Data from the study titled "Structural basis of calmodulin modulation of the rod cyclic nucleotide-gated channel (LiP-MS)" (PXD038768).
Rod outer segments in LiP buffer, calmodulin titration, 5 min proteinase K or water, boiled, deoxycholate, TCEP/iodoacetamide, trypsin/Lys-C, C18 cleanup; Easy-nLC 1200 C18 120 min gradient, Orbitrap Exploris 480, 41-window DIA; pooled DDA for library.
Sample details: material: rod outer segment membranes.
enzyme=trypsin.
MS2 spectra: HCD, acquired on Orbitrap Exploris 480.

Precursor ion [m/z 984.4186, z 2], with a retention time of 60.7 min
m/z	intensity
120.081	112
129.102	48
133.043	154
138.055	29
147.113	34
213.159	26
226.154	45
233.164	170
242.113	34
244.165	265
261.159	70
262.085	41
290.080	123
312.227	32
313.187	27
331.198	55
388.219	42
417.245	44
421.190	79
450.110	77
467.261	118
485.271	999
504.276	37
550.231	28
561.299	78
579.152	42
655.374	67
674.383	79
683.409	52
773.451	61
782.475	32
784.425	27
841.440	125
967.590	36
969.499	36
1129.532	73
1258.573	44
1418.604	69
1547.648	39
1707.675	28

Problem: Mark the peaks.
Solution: y1 +K 147.113; y2 +P 244.165; y3 +S 331.198; y4 +G 388.219; y5 +P 485.271; y7 +GI 655.374; y8 +E 784.425; y9 +G 841.440; y10 +Q 969.499; y11 +C(cam) 1129.532; y12 +E 1258.573; y13 +C(cam) 1418.604; y14 +E 1547.648; y15 +C(cam) 1707.675; b2 +FI 261.159; b3 +C(cam) 421.190; b4 +E 550.231; y1-H2O 129.102; y2-H2O 226.154; y3-H2O 313.187; y5-H2O 467.261; a2 233.164; internal-PGS 242.113; internal-C(cam)E-CO 262.085; internal-C(cam)E 290.080; internal-C(cam)EC(cam) 450.110; internal-C(cam)EC(cam)E 579.152; immonium F 120.081; immonium C(cam) 133.043

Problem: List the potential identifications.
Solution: FIC(cam)EC(cam)EC(cam)QGEGIPGSPK (0.99)